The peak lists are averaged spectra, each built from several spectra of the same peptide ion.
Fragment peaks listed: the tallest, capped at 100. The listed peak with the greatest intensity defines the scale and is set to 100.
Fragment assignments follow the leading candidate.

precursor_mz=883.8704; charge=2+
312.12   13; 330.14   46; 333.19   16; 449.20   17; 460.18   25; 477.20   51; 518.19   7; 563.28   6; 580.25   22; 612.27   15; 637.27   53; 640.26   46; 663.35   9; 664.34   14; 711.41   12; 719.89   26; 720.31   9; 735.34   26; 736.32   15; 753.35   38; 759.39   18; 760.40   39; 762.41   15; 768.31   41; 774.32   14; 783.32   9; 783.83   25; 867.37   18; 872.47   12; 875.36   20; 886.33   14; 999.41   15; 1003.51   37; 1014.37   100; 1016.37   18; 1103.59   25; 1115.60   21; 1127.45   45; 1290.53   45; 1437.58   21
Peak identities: 333.19 is y2 +WK, 580.25 is y4 +SC[Carbamidomethyl], 637.27 is y5 +G, 768.31 is y6 +M, 1014.37 is y8 +MD, 1127.45 is y9 +L, 1290.53 is y10 +Y, 1437.58 is y11 +F, 783.32 is y12^2+ +Q, 330.14 is b3 +NSQ, 477.20 is b4 +F, 640.26 is b5 +Y, 753.35 is b6 +L, 999.41 is b8 +MD, 774.32 is y12-H2O^2+, 312.12 is b3-H2O, 460.18 is b4-NH3, 735.34 is b6-H2O, 736.32 is b6-NH3, 867.37 is b7-NH3, 449.20 is a4, 612.27 is a5
Possible identities:
1) NSQFYLMDMGSC[Carbamidomethyl]WK: 0.99
Mods: carbamidomethylation on C12
Molecular formula: C77H111N19O23S3
Calculated mass: 1765.7262 Da
Explained intensity: 68%
Cleavages seen: 9 of 13
Residues whose order the peaks leave open: N1-S2, M7-D8, S11-C12, W13-K14

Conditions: Sample source (organism): Zea mays. These are CID spectra.